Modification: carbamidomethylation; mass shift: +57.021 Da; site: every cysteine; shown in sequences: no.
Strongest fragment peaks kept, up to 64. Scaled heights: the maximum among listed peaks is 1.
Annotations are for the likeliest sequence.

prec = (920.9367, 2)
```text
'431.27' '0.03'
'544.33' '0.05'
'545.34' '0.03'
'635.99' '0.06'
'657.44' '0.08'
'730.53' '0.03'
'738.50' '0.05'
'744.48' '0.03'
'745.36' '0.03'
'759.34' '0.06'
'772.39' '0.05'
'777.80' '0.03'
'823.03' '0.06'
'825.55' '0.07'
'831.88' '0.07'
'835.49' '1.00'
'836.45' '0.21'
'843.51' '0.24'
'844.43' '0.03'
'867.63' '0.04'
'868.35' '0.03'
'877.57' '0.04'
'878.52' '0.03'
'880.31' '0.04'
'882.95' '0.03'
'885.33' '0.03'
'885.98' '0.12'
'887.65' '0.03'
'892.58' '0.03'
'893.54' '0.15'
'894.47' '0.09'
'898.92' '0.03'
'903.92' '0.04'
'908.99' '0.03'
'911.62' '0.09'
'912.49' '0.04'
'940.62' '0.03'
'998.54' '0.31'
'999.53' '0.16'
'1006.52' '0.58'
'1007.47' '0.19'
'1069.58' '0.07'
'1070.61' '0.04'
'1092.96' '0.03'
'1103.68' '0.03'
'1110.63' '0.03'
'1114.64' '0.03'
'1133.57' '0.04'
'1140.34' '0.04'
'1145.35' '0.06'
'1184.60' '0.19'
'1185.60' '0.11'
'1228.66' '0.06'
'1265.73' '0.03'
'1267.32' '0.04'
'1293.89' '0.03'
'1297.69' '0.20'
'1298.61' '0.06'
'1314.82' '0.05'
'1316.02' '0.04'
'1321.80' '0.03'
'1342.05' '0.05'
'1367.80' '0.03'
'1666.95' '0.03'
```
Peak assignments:
  431.27 b4
  544.33 b5
  657.44 b6
  738.50 y6
  744.48 a7
  772.39 b7
  825.55 b8-H2O
  835.49 y7
  836.45 y7 M+1
  843.51 b8
  844.43 b8 M+1
  998.54 y8
  999.53 y8 M+1
  1006.52 b9
  1007.47 b9 M+1
  1069.58 y9
  1070.61 y9 M+1
  1103.68 b10
  1184.60 y10
  1185.60 y10 M+1
  1297.69 y11
  1298.61 y11 M+1
  1321.80 b12
  1666.95 b15
Sequence: VAEMIIDAYPSMDMVR
How sure: 0.99
Mods: none
Elemental formula: C79H129N19O25S3
Monoisotopic mass: 1839.8569 Da
Error: +1.0 ppm
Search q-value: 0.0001
Residues the ladder does not order: V1-M4, S11-M12, D13-V15

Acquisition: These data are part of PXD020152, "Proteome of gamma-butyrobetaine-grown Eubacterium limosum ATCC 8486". The sample material stems from Eubacterium limosum. Proteome of Eubacterium limosum grown on gamma-butyrobetaine to identify enzymes for its demethylation. Four biological replicate cultures were analyzed; comparison to lactate-grown cells comes from earlier datasets. Sample details: strain: ATCC 8486; genome: CP019962.1; material: cells; treatment: gamma-butyrobetaine as growth substrate; dose: 50 mM; medium: defined anaerobic low salt medium. The digesting enzyme was trypsin. Instrument used: Orbitrap Fusion. Fragment tolerance: 0.5 m/z.